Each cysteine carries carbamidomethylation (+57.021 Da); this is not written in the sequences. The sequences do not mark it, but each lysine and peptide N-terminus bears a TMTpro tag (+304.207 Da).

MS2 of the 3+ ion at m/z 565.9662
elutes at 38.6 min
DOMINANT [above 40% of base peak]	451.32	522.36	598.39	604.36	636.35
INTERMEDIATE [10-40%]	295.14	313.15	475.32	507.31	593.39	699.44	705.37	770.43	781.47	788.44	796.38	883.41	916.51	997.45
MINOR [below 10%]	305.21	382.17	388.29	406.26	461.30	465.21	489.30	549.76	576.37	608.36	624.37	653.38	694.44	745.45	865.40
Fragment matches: y1 +K at 451.32, y2 +F at 598.39, y3 +T at 699.44, b1 +T at 406.26, b2 +T at 507.31, b3 +E at 636.35, b4 +C at 796.38, b5 +S at 883.41, b6 +N at 997.45, b2-H2O at 489.30, b5-H2O at 865.40, a3 at 608.36, whole tag at 305.21
Candidate: TTECSNTFK
Probability: 99%
Chemical formula: C60[13C]14H120N14[15N]4O24S; Residues whose order the peaks leave open: none

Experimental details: In terms of species, the sample is from Homo sapiens. Sample details: run type: fraction series; extract: whole proteome (no phospho-enrichment); tmt channels: vehicle (DMSO) or ALK inhibitor (AL1), monoculture or coculture with fibroblasts, 4 replicates each; fraction: 13. Peptides were produced with trypsin as the protease. The instrument used was Q Exactive.